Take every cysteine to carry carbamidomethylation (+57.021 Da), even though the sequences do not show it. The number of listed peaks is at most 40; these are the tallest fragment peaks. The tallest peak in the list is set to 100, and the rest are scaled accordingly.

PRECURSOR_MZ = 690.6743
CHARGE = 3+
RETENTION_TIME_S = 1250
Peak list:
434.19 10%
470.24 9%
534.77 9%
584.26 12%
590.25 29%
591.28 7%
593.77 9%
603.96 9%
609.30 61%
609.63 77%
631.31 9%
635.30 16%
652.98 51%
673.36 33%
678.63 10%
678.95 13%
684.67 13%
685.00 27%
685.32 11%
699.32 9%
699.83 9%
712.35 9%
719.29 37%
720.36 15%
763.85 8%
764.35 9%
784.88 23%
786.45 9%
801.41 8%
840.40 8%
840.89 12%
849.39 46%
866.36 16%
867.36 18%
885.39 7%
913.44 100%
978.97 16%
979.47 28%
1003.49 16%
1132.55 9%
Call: IMKEEGIHEGCIEQIQR (99%)
Chemical formula: C86H144N26O29S2
Error: -1.1 ppm
Matched intensity: 73%
Bond coverage: 11 of 16
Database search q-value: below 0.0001
Order not shown by the fragments: G6-I7, G10-C11, Q14-R17
Annotation:
y15+++: 609.30
y15+++ M+1: 609.63
b5: 631.31
y10++: 635.30
y16+++: 652.98
y5: 673.36
p-H2O+++: 684.67
p-NH3+++: 685.00
b12++: 699.32
y12++: 720.36
b13++: 763.85
b13++ M+1: 764.35
y13++: 784.88
y6: 786.45
b7: 801.41
y14-H2O++: 840.40
y14-NH3++: 840.89
y14++: 849.39
y15++: 913.44
y16++: 978.97
y16++ M+1: 979.47
y8: 1003.49
y9: 1132.55

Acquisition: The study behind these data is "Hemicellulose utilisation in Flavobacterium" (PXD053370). Biological source: Flavobacterium sp. F52. Sample conditions: material: whole cells; medium: minimal A medium with glucose. Proteins were digested with trypsin. Spectra were acquired on Orbitrap Fusion.